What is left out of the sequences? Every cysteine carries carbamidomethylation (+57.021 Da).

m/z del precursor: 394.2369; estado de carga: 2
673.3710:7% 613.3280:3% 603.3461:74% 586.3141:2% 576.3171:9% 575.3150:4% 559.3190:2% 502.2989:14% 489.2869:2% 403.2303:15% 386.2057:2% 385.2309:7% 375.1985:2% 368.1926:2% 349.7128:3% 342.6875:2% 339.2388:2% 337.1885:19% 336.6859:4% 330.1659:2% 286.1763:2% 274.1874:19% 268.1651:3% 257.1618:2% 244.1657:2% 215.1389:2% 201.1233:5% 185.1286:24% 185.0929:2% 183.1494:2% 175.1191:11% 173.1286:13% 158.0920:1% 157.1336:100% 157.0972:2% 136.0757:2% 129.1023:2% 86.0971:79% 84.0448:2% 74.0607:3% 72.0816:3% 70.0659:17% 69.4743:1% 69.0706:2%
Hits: {"AITVEVR": "high"}
Molecular formula: C34H62N10O11
Precursor mass error: -0.9 ppm
Matched intensity: 81%
Bond coverage: 5 of 6
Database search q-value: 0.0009
Measured neutral mass: 786.459 Da
Marked peaks: {"imm. V": 72.0816, "imm. T": 74.0607, "imm. E-H2O": 84.0448, "imm. L/I": 86.0971, "a2": 157.1336, "y1-NH3": 158.0920, "internal TV-CO": 173.1286, "y1": 175.1191, "b2": 185.1286, "internal TV": 201.1233, "internal IT": 215.1389, "y2-NH3": 257.1618, "b3-H2O": 268.1651, "y2": 274.1874, "b3": 286.1763, "internal TVE": 330.1659, "y6-H2O²⁺": 349.7128, "precursor-H2O²⁺": 385.2309, "y3-NH3": 386.2057, "y3": 403.2303, "y4": 502.2989, "y5-NH3": 586.3141, "y5": 603.3461}

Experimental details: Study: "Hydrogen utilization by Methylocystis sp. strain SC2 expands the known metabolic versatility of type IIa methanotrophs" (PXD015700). Material from Methylocystis hydrogenophila was analysed. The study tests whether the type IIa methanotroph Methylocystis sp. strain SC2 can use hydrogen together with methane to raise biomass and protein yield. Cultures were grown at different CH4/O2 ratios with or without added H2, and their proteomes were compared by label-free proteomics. The sample: strain: SC2; material: cells. Cleavage enzyme: trypsin. The spectra were recorded on Q Exactive.